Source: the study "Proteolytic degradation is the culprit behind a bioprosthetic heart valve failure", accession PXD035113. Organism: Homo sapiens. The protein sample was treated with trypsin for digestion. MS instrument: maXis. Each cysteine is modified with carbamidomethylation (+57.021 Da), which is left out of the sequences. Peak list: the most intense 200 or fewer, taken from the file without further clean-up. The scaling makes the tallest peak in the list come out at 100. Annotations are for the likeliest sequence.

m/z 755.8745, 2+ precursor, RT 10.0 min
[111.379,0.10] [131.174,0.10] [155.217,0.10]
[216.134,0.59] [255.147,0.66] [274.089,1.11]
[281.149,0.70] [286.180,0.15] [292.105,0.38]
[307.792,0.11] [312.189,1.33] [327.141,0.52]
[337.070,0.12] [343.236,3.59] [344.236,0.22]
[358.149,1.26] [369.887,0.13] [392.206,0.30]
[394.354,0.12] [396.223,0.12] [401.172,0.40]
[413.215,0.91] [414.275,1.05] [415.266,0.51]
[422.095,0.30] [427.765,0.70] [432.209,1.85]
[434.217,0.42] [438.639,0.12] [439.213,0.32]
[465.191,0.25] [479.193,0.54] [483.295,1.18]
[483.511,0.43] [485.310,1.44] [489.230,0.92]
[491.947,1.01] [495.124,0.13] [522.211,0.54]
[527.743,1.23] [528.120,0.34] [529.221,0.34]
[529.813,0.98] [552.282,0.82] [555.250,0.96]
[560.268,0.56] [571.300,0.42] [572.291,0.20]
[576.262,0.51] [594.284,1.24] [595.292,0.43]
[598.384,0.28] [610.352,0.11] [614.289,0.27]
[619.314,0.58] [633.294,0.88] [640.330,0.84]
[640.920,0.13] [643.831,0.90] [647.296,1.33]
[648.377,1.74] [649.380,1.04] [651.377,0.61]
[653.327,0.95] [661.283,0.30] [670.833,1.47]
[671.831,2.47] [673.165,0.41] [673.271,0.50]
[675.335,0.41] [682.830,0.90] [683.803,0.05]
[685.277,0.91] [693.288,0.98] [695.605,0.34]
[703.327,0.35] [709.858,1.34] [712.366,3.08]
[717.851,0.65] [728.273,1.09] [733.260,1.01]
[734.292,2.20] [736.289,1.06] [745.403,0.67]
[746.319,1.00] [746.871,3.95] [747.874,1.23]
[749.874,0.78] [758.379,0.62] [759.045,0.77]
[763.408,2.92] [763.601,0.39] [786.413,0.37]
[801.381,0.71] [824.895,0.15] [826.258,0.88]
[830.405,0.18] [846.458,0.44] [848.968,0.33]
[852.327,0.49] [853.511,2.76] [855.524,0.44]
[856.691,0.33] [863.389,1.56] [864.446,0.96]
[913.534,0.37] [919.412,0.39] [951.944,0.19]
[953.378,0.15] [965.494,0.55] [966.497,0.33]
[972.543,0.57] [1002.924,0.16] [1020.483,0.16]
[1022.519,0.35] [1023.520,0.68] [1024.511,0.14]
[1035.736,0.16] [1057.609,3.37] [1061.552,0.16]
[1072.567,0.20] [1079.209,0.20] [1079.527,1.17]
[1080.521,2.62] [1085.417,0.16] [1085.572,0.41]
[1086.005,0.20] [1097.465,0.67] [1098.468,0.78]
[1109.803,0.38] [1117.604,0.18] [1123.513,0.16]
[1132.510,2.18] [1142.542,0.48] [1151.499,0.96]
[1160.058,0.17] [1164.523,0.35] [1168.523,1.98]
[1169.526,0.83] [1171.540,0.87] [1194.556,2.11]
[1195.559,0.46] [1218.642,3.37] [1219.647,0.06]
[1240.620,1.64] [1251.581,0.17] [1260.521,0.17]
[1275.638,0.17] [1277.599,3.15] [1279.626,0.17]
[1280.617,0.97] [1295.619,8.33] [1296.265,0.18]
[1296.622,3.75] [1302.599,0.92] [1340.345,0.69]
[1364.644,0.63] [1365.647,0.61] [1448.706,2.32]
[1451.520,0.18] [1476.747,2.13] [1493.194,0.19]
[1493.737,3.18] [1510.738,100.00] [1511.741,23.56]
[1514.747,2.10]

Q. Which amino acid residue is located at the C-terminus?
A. K, that is, lysine.

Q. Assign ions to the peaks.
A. 1510.738 [precursor], 1511.741 [precursor isotope], 1295.619 [y13], 746.871 [precursor-H2O^2], 1296.622 [y13 isotope], 343.236 [y3], 1277.599 [y13-H2O], 712.366 [y14^2], 763.408 [y7], 1194.556 [y12], 1168.523 [b12], 432.209 [b4], 648.377 [y6], 863.389 [b9], 485.310 [y5], 647.296 [b7], 1079.527 [y11], 414.275 [y4], 649.380 [y6 isotope], 1151.499 [b12-NH3], 864.446 [y8], 489.230 [b5], 682.830 [b14^2], 633.294 [b13^2], 1169.526 [b12 isotope], 1098.468 [b11 isotope], 745.403 [y7-H2O], 1097.465 [b11], 1364.644 [b14], 1365.647 [b14 isotope], 216.134 [b2], 965.494 [y9], 1195.559 [y12 isotope], 1022.519 [y10], 529.221 [b6-NH3], 966.497 [y9 isotope], 344.236 [y3 isotope], 1061.552 [y11-H2O]

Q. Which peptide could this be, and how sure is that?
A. SKTDGGTTDYAAPVK
Conf.: 0.99